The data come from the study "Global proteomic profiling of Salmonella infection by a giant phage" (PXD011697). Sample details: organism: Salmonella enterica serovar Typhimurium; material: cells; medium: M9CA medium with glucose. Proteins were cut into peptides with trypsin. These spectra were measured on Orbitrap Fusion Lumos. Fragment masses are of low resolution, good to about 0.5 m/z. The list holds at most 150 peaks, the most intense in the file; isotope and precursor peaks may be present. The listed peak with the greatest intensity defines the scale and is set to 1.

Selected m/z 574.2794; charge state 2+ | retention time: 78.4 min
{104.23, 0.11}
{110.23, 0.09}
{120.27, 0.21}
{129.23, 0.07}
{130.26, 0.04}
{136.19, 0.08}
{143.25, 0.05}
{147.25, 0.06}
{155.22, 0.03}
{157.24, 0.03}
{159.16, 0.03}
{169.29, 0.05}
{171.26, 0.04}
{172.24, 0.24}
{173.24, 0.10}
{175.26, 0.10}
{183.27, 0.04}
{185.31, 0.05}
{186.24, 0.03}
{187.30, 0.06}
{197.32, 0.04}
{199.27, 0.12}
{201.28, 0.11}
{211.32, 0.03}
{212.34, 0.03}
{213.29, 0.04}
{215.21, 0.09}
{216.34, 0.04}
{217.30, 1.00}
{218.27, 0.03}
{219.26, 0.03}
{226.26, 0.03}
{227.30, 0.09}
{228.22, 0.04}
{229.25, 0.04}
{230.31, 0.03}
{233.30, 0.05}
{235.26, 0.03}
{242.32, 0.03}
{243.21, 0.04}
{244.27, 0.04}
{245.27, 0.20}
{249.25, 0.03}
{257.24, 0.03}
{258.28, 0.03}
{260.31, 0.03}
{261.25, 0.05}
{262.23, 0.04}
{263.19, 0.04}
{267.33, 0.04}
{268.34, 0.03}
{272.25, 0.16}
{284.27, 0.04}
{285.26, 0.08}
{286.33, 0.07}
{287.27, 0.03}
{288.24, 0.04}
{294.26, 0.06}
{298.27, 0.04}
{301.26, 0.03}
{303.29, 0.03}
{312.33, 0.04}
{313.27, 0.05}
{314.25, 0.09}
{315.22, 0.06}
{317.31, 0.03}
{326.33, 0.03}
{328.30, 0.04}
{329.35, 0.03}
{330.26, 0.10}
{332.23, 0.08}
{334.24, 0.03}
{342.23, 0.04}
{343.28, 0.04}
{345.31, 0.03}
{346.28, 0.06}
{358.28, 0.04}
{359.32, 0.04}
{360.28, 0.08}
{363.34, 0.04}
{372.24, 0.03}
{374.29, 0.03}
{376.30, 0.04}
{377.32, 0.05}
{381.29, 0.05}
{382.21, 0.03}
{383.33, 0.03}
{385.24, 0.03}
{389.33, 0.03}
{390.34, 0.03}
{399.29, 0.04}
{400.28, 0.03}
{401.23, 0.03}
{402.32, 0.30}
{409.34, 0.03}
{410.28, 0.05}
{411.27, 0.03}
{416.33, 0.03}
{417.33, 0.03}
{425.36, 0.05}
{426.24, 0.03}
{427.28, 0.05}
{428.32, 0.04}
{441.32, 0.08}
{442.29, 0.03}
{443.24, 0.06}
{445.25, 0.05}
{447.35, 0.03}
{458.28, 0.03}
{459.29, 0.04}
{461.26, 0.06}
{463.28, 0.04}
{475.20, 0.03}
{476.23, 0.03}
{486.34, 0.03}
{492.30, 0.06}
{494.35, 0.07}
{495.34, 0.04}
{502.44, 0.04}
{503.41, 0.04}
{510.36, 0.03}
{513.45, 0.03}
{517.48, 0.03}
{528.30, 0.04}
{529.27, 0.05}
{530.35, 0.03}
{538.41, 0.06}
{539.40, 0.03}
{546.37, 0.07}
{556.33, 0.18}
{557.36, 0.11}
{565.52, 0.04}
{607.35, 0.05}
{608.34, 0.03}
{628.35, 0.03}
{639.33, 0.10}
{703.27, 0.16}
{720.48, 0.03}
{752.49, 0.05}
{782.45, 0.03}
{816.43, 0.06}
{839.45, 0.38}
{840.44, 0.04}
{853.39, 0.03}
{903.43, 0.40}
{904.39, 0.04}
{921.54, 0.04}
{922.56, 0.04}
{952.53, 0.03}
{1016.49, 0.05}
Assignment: MISLFDM(+15.99)FK
Chance of being right: 80%
Other candidates: MISIFDM(+15.99)FK [20%]
These differ only by I and L, which have the same mass.
Fragment ions, assuming the first: 120.27 immonium F, 147.25 y1, 217.30 a2, 227.30 b2-H2O, 245.27 b2, 294.26 y2, 314.25 b3-H2O, 332.23 b3, 427.28 b4-H2O, 441.32 y3, 442.29 y3 iso1, 445.25 b4, 556.33 y4, 703.27 y5, 816.43 y6, 903.43 y7, 904.39 y7 iso1